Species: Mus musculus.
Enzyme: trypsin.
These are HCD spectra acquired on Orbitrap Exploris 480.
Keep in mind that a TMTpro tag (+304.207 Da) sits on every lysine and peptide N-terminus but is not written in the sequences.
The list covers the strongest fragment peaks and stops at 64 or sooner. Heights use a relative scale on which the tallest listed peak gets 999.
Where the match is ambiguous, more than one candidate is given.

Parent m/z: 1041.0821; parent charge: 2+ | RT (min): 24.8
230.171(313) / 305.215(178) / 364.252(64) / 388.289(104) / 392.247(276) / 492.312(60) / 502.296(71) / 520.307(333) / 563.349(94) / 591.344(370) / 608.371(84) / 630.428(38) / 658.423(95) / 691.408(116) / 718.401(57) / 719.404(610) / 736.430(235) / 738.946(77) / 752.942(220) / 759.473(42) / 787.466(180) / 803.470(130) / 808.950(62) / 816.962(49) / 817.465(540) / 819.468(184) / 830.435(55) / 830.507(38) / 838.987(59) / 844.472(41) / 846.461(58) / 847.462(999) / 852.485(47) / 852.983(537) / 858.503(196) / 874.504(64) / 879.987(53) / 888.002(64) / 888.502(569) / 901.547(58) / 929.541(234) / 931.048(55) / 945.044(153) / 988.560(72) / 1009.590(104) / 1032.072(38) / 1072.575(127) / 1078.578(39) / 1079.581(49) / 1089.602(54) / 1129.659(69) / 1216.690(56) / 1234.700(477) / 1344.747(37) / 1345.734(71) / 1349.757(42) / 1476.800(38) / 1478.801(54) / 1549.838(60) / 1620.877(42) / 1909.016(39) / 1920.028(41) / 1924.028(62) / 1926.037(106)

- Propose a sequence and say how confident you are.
  SQAQQPQKEAALSS - very high, 99%

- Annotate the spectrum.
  {"whole tag": 305.215, "a1": 364.252, "b1": 392.247, "a2": 492.312, "b2-H2O": 502.296, "b2": 520.307, "a3": 563.349, "b3": 591.344, "PQK internal": 658.423, "a4": 691.408, "b4": 719.404, "b8²⁺": 752.942, "PQKE internal": 787.466, "b9-NH3²⁺": 808.950, "b9²⁺": 817.465, "a5": 819.468, "b5-NH3": 830.435, "b10-NH3²⁺": 844.472, "b5": 847.462, "b10²⁺": 852.983, "PQKEA internal": 858.503, "b11-NH3²⁺": 879.987, "b11²⁺": 888.502, "PQKEAA internal": 929.541, "b12²⁺": 945.044, "b13²⁺": 988.560, "y7": 1009.590, "precursor-H2O²⁺": 1032.072, "b7": 1072.575, "y9-H2O": 1216.690, "y9": 1234.700, "y10-H2O": 1344.747, "y10-NH3": 1345.734}

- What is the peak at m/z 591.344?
  mz=591.344; ion=b3; description=the first 3 residues (SQA), charge 1+

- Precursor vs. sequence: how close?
  The expected m/z is 1041.0778, making the error +4.2 ppm.